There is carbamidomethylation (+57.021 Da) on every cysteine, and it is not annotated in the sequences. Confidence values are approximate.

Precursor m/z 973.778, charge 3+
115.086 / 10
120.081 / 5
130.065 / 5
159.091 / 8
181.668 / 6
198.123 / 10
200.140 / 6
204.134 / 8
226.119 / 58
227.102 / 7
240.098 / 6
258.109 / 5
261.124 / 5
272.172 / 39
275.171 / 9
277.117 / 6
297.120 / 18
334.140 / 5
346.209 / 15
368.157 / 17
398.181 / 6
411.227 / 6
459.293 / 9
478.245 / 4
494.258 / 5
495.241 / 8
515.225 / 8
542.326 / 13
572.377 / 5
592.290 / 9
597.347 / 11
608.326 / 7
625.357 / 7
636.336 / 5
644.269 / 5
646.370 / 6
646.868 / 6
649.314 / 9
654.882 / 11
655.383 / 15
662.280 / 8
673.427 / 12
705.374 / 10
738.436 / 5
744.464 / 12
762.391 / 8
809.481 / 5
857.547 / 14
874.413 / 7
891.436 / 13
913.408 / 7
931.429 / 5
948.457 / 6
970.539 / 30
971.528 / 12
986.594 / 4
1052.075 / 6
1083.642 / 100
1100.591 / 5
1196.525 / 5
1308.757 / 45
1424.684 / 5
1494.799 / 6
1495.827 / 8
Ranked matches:
1. LDADAADCDVDDM[+15.9949]LWQVPYLPIDPR [0.60]
Peaks accounted for:
y2: 272.172
y5: 597.347
y8: 970.539
immonium W: 159.091
Probably mixed in: EQGAFEGPPPWNIGEPQPELATLIAAGK/3 at m/z 973.16, with y2 204.134, b2 258.109, y3 275.171, y4 346.209, y5 459.293, y6 572.377, b6 662.280, y7 673.427, y8 744.464, y9 857.547, b9 913.408, y10 986.594, y11 1083.642, y13 1308.757

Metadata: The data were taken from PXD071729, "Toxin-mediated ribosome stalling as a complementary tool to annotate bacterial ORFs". The sample derives from Mycobacterium tuberculosis H37Rv. Protein digestion was performed with trypsin. Spectrometer: Orbitrap Eclipse.